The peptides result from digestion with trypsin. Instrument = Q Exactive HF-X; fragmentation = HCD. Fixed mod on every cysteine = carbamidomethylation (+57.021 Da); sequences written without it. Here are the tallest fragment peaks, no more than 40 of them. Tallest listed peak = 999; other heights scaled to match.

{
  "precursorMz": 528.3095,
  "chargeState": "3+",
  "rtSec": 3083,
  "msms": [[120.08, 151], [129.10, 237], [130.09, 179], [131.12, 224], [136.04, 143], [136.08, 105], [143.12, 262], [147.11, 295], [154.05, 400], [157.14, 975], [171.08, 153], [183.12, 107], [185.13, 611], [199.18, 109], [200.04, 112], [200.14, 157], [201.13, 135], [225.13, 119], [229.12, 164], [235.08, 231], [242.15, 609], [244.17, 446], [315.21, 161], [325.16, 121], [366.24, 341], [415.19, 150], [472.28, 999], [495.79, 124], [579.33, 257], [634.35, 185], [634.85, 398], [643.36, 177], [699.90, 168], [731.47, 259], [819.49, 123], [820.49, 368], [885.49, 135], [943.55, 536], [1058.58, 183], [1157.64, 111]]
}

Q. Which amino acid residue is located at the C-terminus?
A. Lysine, K.

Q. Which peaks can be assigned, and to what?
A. 120.08 is imm(F), 129.10 is y1-H2O, 130.09 is y1-NH3, 147.11 is y1, 157.14 is a2, 185.13 is b2, 242.15 is internal LQ, 366.24 is y6++, 472.28 is y8++, 579.33 is y10++, 634.35 is y11-H2O++, 634.85 is y11-NH3++, 643.36 is y11++, 699.90 is y12++, 731.47 is y6, 943.55 is y8, 1058.58 is y9, 1157.64 is y10

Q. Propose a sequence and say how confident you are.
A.
  ALLQVDPDFRAPLK 98%

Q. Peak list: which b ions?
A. b2.

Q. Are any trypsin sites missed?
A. 1 skipped, after R10.

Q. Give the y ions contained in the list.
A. y1, y6, y8, y9, y10, y11 and y12.

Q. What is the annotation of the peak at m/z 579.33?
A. m/z 579.33 corresponds to y10++, i.e. the last 10 residues (VDPDFRAPLK), charge 2+.